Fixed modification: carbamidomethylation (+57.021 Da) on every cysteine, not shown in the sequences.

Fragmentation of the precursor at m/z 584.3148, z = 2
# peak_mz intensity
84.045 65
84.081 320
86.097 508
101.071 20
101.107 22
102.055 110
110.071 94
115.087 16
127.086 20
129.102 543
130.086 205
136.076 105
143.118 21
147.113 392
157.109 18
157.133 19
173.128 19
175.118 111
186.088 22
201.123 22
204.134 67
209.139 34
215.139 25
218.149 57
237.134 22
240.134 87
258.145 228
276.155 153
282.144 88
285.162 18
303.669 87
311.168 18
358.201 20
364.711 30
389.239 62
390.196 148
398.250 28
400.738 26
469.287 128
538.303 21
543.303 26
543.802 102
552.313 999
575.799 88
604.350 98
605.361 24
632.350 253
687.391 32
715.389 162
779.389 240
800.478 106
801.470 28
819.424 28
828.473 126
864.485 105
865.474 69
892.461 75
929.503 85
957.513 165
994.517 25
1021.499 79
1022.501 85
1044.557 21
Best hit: RQLAYM(ox)IEK
Confidence: near certain, 99%
Mods: oxidation on M6; Calculated monoisotopic mass: 1166.6118 Da; Error: +2.8 ppm; Intensity explained: 74%; Neutral mass: 1166.615 Da
Ion assignments: 84.05: immonium E-18, 84.08: immonium K-17, 86.10: immonium L/I, 101.07: immonium Q, 101.11: immonium K, 102.06: immonium E, 129.10: y1-18, 130.09: y1-17, 136.08: immonium Y, 147.11: y1, 258.15: y2-18, 276.16: y2, 285.16: b2, 389.24: y3, 390.20: b6(2+), 398.25: b3, 469.29: b4, 552.31: precursor-64(2+), 575.80: precursor-17(2+), 632.35: b5, 715.39: b6-64, 779.39: b6, 828.47: b7-64, 892.46: b7, 957.51: b8-64

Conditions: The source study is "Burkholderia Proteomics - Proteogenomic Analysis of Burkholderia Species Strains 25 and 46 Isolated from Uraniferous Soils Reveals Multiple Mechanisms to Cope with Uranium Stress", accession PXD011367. This sample is of Burkholderia sp. H5.7(2011) origin. Conditions of this sample: strain: SRS-46; genome: SAMN08567954; material: cells; treatment: uranyl nitrate; dose: 1000 µM uranium; time: 1 day; medium: 4 M medium with 0.04% yeast extract. Proteins were subjected to digestion with trypsin. MS used: Q Exactive.